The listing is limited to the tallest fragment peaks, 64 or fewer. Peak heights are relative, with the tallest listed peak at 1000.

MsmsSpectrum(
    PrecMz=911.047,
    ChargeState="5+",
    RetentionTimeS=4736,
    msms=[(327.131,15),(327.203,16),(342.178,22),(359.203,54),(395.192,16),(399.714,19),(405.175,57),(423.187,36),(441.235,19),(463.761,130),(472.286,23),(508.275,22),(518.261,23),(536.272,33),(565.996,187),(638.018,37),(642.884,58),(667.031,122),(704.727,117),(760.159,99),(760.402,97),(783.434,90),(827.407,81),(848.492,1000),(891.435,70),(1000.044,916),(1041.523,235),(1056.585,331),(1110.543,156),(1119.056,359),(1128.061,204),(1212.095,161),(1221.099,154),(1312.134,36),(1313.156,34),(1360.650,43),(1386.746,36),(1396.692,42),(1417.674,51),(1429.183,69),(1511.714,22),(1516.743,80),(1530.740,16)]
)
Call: TIMQLCHDRGYLVTQDELDQTLEEFKAQFGDKPSEGRPR
Chance of being right: 60%
Other contenders: anything else (confidence 40%)
Fragment ions: 1041.523: y9 | 463.761: y8^2+ | 1396.692: y24^2+ | 342.178: y6-18^2+ | 399.714: y7^2+ | 1530.740: b13

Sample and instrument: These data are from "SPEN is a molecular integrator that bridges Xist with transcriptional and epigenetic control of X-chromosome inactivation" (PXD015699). Organism(s): Mus musculus. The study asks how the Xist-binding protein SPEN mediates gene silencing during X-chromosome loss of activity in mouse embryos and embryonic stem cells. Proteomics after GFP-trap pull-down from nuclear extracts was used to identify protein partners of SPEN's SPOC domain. Conditions of this sample: material: nuclear extract; extract: GFP-trap immunoprecipitate. The digesting enzyme was trypsin. MS instrument: Q Exactive HF-X | fragmentation: HCD.